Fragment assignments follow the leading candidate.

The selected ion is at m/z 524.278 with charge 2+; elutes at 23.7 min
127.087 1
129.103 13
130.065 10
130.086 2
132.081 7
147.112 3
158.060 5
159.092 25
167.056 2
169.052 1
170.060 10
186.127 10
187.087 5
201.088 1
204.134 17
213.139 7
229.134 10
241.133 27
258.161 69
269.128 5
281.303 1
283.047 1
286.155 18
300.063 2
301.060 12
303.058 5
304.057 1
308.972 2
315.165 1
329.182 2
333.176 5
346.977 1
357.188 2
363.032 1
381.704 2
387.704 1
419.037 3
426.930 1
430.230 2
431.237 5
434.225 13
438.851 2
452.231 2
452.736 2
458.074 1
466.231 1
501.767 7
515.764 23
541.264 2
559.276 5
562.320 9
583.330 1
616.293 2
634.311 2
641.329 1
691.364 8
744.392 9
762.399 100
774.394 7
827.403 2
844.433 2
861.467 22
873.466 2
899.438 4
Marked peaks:
129.10,y1-18
130.09,y1-17
147.11,y1
159.09,imm(W)
201.09,int AE
204.13,y2
258.16,a2
286.16,b2
315.17,y3-18
329.18,int AEK
333.18,y3
357.19,b3
381.70,y7(2+)
430.23,int AEKT
431.24,y8(2+)
434.23,y4
515.76,precursor-17(2+)
562.32,y5
691.36,y6
744.39,y7-18
762.40,y7
861.47,y8
Shortlist: {"WVAEKTEGK": "confident"}
Mods: none; Molecular formula: C47H74N12O15; Calculated mass: 1046.5397 Da; Bond coverage: 8 of 8; Measured neutral mass: 1046.541 Da

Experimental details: This sample is of Homo sapiens origin. Fragment ions were generated by HCD.